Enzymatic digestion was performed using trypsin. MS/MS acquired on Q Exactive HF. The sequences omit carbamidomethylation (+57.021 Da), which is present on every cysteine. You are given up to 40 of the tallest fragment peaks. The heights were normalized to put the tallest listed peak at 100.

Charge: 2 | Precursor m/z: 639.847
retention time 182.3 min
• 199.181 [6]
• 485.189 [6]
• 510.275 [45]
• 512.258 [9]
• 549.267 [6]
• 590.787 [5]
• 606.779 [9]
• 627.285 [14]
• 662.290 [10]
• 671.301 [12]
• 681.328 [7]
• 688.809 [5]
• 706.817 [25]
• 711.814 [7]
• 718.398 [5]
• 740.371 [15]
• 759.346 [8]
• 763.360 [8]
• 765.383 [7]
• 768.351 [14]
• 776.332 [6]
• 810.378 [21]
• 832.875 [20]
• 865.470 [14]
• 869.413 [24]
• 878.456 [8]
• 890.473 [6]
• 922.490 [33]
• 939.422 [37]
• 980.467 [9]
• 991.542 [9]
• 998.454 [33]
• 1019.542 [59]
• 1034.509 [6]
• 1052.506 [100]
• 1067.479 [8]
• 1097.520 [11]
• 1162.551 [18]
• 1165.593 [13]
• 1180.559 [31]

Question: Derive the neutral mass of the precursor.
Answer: M = (m/z − 1.00728) × 2 = 1277.679 Da.

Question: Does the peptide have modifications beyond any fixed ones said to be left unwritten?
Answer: None.

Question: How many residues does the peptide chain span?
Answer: Residue count: 10.

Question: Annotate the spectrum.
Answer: y6 (810.378), y7 (939.422), y8 (1052.506), y9 (1165.593), a2 (199.181)

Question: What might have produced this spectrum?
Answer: LLLEENWSFK
Reliability: high, 90%

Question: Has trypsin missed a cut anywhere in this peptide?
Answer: None.